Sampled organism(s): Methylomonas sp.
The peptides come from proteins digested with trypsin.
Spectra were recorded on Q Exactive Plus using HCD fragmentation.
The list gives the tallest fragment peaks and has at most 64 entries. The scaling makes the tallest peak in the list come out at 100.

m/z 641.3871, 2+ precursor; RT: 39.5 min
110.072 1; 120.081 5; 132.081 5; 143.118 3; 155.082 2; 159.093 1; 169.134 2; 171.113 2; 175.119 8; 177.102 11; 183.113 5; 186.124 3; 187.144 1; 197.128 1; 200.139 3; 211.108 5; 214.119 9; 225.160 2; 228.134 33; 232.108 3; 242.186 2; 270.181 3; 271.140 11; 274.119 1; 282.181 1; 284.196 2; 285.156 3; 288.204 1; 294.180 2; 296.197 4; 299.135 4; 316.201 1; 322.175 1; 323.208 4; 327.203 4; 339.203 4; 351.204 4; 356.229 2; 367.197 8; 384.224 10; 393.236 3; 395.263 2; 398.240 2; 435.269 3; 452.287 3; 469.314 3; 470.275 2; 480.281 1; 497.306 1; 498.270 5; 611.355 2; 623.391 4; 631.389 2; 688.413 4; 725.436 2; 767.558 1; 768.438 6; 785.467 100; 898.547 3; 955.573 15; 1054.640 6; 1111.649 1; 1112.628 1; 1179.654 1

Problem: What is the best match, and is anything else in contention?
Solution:
- LNVGIPGPVFIR, very strong, 99%

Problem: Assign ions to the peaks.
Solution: y1 at 175.12, y2 at 288.20, y3 at 435.27, y5 at 631.39, y6 at 688.41, y7 at 785.47, y7(2+) at 393.24, y8 at 898.55, y9 at 955.57, y10 at 1054.64, b2 at 228.13, b3 at 327.20, b4 at 384.22, b5 at 497.31, y7-17 at 768.44, b2-17 at 211.11, b4-17 at 367.20, b5-17 at 480.28, a2 at 200.14, a4 at 356.23, a5 at 469.31, int GI-28 at 143.12, int PG at 155.08, int PV-28 at 169.13, int GI at 171.11, int NV-28 at 186.12, int PV at 197.13, int NV at 214.12, int VGI at 270.18, int NVG at 271.14, int PGPV at 351.20, int PGPVF at 498.27, int PGPVFI at 611.36, imm F at 120.08

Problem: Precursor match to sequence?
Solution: The m/z should be 641.3875 in theory, so the error is -0.7 ppm.

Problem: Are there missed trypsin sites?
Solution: No missed cleavages.

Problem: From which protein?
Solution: Methane monooxygenase/ammonia monooxygenase subunit B (A1332_21265, A0A177LX92, Methylomonas methanica), residues 89 to 100; the same sequence is also encoded elsewhere (other genes: 4).

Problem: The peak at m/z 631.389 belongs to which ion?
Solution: That's y5 at m/z 631.389, in other words the last 5 residues (PVFIR), charge 1+.